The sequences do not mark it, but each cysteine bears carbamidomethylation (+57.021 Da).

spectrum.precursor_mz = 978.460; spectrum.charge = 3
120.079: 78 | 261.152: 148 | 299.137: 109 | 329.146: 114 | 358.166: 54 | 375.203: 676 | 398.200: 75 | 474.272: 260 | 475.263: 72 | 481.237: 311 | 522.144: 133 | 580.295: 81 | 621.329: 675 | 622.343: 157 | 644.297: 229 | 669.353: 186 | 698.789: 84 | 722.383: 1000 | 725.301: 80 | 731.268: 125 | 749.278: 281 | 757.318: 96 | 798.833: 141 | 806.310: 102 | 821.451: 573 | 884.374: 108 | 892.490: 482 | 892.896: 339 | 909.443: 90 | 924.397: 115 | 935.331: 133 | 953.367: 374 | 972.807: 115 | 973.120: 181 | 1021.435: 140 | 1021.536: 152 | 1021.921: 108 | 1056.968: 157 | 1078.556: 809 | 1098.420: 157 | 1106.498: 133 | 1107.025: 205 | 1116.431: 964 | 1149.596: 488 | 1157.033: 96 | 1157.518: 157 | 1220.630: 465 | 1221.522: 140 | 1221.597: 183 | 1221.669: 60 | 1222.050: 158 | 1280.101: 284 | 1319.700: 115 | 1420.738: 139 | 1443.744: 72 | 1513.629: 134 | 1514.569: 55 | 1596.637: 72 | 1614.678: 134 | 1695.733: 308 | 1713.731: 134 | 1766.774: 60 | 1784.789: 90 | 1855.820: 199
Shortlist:
* M[Dioxidation]GADDGGLGFYPSNVTVAAGEAVTFVNNK, 0.90
Mods: dioxidation on M1; Formula: C127H193N33O45S; Bonds covered: 18 of 28; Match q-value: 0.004
Fragment matches:
mz,ion
120.079,immonium F
261.152,y(2)
299.137,internal PSN
329.146,internal AAGE
375.203,y(3)
474.272,y(4)
522.144,b(5)
621.329,y(5)
722.383,y(6)
731.268,b(8)-H2O
749.278,b(8)
806.310,b(9)
821.451,y(7)
892.490,y(8)
953.367,b(10)
1021.536,y(9)
1078.556,y(10)
1098.420,b(11)-H2O
1116.431,b(11)
1149.596,y(11)
1220.630,y(12)
1319.700,y(13)
1420.738,y(14)
1513.629,b(15)
1614.678,b(16)
1695.733,b(17)-H2O
1713.731,b(17)
1766.774,b(18)-H2O
1784.789,b(18)
1855.820,b(19)

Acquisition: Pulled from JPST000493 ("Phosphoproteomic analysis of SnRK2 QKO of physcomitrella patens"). The sample: organism: Physcomitrella patens. The sample was digested using trypsin. Instrument = TripleTOF 5600.